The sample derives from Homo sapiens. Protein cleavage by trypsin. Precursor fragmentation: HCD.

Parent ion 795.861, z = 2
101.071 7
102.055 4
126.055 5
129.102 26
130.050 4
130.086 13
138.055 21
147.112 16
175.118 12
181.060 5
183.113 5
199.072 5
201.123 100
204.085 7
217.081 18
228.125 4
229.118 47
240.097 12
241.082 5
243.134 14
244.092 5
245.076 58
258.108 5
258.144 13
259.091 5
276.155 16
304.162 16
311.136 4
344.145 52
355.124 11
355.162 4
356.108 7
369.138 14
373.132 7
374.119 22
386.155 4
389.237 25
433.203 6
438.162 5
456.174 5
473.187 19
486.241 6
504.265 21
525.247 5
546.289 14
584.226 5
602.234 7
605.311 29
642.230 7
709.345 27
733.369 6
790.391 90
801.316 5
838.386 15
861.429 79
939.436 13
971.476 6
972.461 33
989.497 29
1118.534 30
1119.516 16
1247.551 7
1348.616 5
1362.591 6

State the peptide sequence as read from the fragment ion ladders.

The precursor's neutral mass is 1589.707 Da, given m/z 795.861 and charge 2+.

The y ladder begins at 19.018 (water plus a proton) and is read from the C-terminus:
y1 147.112: +128.094 = K
y2 276.155: +129.043 = E
y3 389.237: +113.082 = L/I
y4 504.265: +115.028 = D
y5 605.311: +101.046 = T
y6 733.369: +128.058 = Q
y7 790.391: +57.022 = G
y8 861.429: +71.038 = A
y9 989.497: +128.068 = Q
y10 1118.534: +129.037 = E
y12 1362.591: +244.057 = a gap (could be D + E, in either order)
End of the y ladder to MH+: 228.12 = a gap (could be D + L/I, or E + V, in either order)

b series | from N-terminus | start H+ (1.007):
b2 229.118: +228.111 = a gap (could be D + L/I, or E + V, or M + P, in either order)
b3 344.145: +115.027 = D
b4 473.187: +129.042 = E
b5 602.234: +129.047 = E
b7 801.316: +199.082 = a gap (could be A + Q, in either order)

That gives (228.111 Da)DEEQAGQTDLEK; these steps do not settle the rest. L is written for L/I.

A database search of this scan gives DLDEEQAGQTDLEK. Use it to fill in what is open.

- DL: calculated 228.111, observed 228.111
Total: 1589.706 Da calculated, 1589.707 Da from the precursor.

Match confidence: 0.99
Peaks accounted for:
Q immonium: 101.071
E immonium: 102.055
y1-H2O: 129.102
y1-NH3: 130.086
y1: 147.112
int. TD-H2O: 199.072
a2: 201.123
int. TD: 217.081
b2: 229.118
int. EQ-H2O: 240.097
int. EE-H2O: 241.082
int. LE: 243.134
int. DE: 245.076
int. EQ: 258.108
y2-H2O: 258.144
int. EE: 259.091
y2: 276.155
b3: 344.145
int. DEE-H2O: 356.108
int. DEE: 374.119
y3: 389.237
b4: 473.187
y9-H2O^2: 486.241
y4: 504.265
b5-H2O: 584.226
b5: 602.234
y5: 605.311
y6: 733.369
y7: 790.391
b7: 801.316
y8: 861.429
y9-H2O: 971.476
y9-NH3: 972.461
y9: 989.497
y10: 1118.534
y12: 1362.591